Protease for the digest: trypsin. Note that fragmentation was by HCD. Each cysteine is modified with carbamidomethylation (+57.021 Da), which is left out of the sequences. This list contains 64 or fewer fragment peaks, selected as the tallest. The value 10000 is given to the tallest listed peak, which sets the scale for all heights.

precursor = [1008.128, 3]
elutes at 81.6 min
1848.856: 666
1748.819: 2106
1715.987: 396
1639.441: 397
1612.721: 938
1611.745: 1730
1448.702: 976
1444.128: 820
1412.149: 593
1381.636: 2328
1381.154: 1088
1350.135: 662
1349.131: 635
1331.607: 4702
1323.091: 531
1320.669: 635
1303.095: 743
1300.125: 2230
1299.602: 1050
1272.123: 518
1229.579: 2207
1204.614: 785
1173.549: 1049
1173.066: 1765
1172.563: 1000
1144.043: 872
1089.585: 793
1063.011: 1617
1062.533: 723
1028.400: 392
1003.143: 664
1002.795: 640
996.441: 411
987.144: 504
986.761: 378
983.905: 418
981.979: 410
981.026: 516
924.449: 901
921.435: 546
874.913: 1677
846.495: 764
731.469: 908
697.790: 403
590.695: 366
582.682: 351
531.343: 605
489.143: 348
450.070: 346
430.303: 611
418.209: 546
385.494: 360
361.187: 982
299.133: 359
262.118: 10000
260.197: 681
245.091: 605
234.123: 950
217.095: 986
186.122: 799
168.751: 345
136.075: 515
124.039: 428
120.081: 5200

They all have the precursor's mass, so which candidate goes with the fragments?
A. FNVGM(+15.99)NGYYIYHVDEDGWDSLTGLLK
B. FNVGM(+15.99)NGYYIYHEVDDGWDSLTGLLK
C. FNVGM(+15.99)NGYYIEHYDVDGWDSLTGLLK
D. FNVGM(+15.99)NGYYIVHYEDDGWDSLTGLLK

Chosen: D (FNVGM(+15.99)NGYYIVHYEDDGWDSLTGLLK). Matched b and y ions: 19 for A, 18 for B, 18 for C and 22 for D.

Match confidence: high, 90%
Fragment assignments: 120.081 = immonium F; 136.075 = immonium Y; 234.123 = a2+; 245.091 = b2-NH3+; 260.197 = y2+; 262.118 = b2+; 361.187 = b3+; 418.209 = b4+; 430.303 = y4+; 531.343 = y5+; 731.469 = y7+; 846.495 = y8+; 874.913 = y15++; 924.449 = y16++; 1062.533 = y18++; 1089.585 = y10+; 1144.043 = y19++; 1172.563 = y20++; 1173.066 = y20++ isotope; 1204.614 = y11+; 1229.579 = y21++; 1303.095 = y22++; 1323.091 = y23-NH3++; 1331.607 = y23++; 1381.154 = y24++; 1448.702 = y13+; 1611.745 = y14+; 1748.819 = y15+